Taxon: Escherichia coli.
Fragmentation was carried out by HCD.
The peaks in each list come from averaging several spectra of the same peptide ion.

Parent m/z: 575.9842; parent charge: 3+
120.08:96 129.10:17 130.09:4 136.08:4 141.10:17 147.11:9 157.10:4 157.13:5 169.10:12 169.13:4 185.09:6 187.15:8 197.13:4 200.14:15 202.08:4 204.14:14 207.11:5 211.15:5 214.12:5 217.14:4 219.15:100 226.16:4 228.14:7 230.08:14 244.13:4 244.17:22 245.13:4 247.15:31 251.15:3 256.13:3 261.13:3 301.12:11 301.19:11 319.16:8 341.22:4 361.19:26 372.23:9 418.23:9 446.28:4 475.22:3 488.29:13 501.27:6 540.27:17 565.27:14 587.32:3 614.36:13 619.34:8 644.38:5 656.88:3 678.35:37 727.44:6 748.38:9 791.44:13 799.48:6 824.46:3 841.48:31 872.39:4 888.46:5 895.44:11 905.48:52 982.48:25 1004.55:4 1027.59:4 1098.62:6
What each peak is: y1 = 147.11 | y3 = 372.23 | y7 = 799.48 | y9 = 1027.59 | y10 = 1098.62 | y12++ = 656.88 | b2 = 230.08 | b3 = 301.12 | y1-H2O = 129.10 | y1-NH3 = 130.09 | a2 = 202.08
Suggested sequence: NDALTLADIDALKPQK
Match confidence: highly likely, 85%
Mods: none
Calculated monoisotopic mass: 1724.9309 Da
Cleavages seen: 8 of 15
Protein: Aminodeoxychorismate synthase component 2 (pabA, P00903)
Order not shown by the fragments: N1-D2, T5-L6, D8-I9, D10-K13, P14-Q15